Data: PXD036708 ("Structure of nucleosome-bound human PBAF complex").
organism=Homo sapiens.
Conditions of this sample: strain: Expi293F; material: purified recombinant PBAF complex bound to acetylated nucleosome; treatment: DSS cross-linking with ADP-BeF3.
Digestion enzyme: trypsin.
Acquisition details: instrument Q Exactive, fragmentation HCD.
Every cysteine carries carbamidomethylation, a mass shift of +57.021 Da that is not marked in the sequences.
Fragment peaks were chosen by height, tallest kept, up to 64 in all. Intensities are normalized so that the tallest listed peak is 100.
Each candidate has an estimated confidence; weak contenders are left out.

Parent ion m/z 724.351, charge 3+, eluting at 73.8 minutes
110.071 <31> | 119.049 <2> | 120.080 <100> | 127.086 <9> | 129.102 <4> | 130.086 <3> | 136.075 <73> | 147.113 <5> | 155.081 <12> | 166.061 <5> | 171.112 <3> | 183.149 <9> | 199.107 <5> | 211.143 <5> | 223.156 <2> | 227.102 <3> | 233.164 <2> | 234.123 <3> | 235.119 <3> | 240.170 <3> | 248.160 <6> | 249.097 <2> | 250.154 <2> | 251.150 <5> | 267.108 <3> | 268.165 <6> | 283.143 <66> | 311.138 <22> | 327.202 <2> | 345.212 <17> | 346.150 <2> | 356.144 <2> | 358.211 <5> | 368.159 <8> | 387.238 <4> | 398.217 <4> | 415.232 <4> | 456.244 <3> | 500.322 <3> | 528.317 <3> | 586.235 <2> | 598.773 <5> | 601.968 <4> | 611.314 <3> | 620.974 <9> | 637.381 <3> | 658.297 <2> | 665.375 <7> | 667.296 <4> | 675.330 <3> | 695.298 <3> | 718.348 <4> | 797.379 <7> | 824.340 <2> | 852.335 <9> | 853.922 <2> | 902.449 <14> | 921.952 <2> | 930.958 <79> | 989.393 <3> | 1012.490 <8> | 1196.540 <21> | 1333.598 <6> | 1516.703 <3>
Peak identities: y1 (147.113); y2 (248.160); y3 (345.212); y5 (611.314); y10 (1196.540); y10 2+ (598.773); y11 (1333.598); y11 2+ (667.296); y13 2+ (797.379); y14 2+ (853.922); y15 2+ (902.449); y15 3+ (601.968); y16 2+ (930.958); y16 3+ (620.974); y17 2+ (1012.490); y17 3+ (675.330); b2 (311.138); b3 (368.159); y1-H2O (129.102); y1-NH3 (130.086); y3-H2O (327.202); y4-H2O (456.244); y11-H2O 2+ (658.297); y16-H2O 2+ (921.952); a2 (283.143); precursor-H2O 3+ (718.348); internal GP-CO (127.086); internal GP (155.081); internal PT-CO (171.112); internal PI-CO (183.149); internal PT (199.107); internal PI (211.143); internal IH-CO (223.156); internal PE (227.102); internal HP (235.119); internal EH-H2O (249.097); internal IH (251.150); internal EH (267.108); internal GPI (268.165); internal PEE (356.144); internal PIF (358.211); internal FIH (398.217); internal GPIF (415.232); internal PEETE (586.235); imm H (110.071); imm F (120.080); imm Y (136.075)
Sequence: FYGPIFIHPEETEHEPTK
Confidence in the match: high
Other possibilities: none found
Theoretical neutral mass: 2170.0371 Da | Intensity explained: 91% | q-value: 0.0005 | Protein's organism: Homo sapiens | Measured neutral mass: 2170.031 Da | Order taken from the database: F6-I7, P9-E13, H14-E15